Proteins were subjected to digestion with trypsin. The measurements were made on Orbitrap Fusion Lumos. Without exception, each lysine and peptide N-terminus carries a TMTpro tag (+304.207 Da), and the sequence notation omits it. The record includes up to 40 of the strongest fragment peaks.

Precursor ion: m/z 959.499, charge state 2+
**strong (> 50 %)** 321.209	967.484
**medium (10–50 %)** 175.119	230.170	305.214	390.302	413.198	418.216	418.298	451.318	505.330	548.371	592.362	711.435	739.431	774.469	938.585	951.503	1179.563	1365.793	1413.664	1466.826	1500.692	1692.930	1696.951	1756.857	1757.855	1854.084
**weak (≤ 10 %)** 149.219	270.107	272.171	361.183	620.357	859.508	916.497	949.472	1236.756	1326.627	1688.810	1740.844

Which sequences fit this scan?
1. ISSFPDGYSTVVGER (99%)

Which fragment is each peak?
y_9 (967.484) | y_11 (1179.563) | y_14 (1500.692) | whole tag (305.214) | b_1 (418.298) | b_4 (739.431) | a_1 (390.302) | b_3 (592.362) | y_1 (175.119) | a_4 (711.435) | b_6 (951.503) | y_13 (1413.664) | b_2 (505.330) | PDG internal (270.107) | y_3 (361.183) | y_9-H2O (949.472) | y_12 (1326.627)

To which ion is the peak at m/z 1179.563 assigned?
The signal at m/z 1179.563 is annotated y_11: the last 11 residues (PDGYSTVVGER), charge 1+.